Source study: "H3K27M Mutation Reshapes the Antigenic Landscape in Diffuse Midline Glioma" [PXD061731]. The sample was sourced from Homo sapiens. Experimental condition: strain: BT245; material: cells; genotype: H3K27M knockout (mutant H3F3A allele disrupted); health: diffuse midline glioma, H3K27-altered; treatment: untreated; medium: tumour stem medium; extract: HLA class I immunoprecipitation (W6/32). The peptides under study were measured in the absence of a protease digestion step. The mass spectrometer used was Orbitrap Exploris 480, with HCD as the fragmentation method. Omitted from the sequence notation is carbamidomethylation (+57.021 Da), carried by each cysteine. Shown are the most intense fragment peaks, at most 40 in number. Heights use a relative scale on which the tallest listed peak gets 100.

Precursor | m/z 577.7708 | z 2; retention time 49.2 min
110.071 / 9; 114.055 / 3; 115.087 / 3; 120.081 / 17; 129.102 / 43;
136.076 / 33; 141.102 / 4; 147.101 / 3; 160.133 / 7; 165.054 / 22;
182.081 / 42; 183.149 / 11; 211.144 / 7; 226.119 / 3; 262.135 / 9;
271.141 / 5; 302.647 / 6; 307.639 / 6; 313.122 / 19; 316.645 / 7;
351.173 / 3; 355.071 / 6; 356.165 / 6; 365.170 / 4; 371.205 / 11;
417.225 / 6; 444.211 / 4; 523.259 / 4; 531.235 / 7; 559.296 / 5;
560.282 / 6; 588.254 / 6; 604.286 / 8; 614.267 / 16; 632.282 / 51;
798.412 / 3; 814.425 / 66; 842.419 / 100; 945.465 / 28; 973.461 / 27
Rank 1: RVDCTPLMY
Match probability: 0.99
Also possible: none found
Monoisotopic mass: 1153.5260 Da; Precursor mass error: +0.9 ppm; Matched intensity: 72%; Bonds covered: 6 of 8
Annotation: b7 = 842.419, a7 = 814.425, b5 = 632.282, y1 = 182.081, imm. Y = 136.076, a8 = 945.465, b8 = 973.461, y2 = 313.122, b5-H2O = 614.267, b3 = 371.205, int(PL-CO) = 183.149, a5 = 604.286, int(PL) = 211.144, b5^2 = 316.645, b4 = 531.235, b5-H2O^2 = 307.639, b6-H2O^2 = 356.165, y4 = 523.259, b6^2 = 365.170